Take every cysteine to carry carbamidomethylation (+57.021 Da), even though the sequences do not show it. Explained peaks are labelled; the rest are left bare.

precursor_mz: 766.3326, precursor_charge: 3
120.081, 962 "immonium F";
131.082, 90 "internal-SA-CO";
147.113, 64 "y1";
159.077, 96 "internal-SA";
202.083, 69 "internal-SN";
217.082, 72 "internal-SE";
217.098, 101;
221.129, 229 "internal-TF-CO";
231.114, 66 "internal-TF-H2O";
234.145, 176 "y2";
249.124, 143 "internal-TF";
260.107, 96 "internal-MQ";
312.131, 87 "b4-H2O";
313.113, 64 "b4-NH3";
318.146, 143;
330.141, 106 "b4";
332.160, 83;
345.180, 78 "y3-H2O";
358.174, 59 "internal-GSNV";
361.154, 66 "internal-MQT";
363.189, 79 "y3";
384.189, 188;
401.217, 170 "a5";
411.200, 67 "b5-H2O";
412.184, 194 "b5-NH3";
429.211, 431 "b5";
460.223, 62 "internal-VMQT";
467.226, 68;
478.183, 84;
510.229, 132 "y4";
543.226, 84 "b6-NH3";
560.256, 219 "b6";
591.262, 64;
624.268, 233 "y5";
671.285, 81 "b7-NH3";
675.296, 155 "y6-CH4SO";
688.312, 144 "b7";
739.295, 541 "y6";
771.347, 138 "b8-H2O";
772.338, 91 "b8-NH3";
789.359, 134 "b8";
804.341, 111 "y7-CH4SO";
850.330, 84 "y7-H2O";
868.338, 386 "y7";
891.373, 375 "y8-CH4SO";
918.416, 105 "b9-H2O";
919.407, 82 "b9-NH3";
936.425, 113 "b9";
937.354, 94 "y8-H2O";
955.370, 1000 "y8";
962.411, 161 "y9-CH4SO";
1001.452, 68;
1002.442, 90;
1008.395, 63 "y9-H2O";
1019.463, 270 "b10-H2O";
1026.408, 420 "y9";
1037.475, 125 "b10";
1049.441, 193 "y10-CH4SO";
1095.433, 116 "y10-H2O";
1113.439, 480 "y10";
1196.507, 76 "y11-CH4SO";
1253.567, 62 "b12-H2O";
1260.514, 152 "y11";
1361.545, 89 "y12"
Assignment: AGSNVMQTFTFSASEDNM[+15.9949]ESK
Certainty: 0.99
Monoisotopic mass: 2295.9624 Da; Error: +5.9 ppm; Bonds covered: 17 of 20; Protein match: S-methylmethionine--homocysteine S-methyltransferase BHMT2 (BHMT2, Q9H2M3); Taxon: Homo sapiens; Measured neutral mass: 2295.976 Da

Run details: Organism: Homo sapiens. enzyme=trypsin. Fragmentation by HCD.